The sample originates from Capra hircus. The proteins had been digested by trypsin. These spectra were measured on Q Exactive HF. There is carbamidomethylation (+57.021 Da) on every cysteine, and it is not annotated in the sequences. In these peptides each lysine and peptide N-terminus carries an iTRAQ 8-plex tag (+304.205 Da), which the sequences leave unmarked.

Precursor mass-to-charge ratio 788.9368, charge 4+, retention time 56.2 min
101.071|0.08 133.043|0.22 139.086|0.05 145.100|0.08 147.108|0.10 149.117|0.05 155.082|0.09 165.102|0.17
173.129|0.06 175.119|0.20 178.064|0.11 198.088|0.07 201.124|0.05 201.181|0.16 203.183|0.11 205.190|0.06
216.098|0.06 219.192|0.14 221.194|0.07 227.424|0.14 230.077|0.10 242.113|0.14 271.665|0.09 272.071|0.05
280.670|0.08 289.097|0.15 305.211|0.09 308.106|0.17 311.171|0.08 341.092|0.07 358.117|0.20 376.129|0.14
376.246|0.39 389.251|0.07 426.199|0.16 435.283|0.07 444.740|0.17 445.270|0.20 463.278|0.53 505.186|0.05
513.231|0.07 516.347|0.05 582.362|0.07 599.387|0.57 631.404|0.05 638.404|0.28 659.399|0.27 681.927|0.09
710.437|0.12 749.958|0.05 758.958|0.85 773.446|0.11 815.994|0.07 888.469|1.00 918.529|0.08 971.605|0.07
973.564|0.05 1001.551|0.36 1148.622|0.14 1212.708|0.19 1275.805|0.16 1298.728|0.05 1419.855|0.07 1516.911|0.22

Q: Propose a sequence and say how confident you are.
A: {"ASPVNDIFCQSLPGSPFKPLTLR": "99%"}

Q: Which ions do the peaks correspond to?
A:
  888.469 b(6)
  758.958 y(11)^2
  599.387 y(5)
  463.278 b(2)
  376.246 b(1)
  1001.551 b(7)
  638.404 y(8)^2
  659.399 b(4)
  1516.911 y(11)
  133.043 immonium C(cam)
  445.270 b(2)-H2O
  358.117 int CQS-H2O
  175.119 y(1)
  308.106 int FC
  1275.805 y(8)
  426.199 int PVND
  289.097 int CQ
  376.129 int CQS
  1148.622 b(8)
  242.113 int PGS
  710.437 y(10)^2
  773.446 b(5)
  230.077 int ND
  305.211 whole tag
  681.927 y(9)^2
  155.082 int PG
  101.071 immonium Q
  918.529 int PGSPFK
  311.171 int PVN
  198.088 int QS-H2O
  1419.855 y(10)
  582.362 y(5)-NH3
  435.283 a(2)
  389.251 y(3)
  216.098 int QS
  173.129 int SL-CO
  973.564 a(7)
  516.347 y(6)^2
  631.404 a(4)
  201.124 int SL
  749.958 y(11)-H2O^2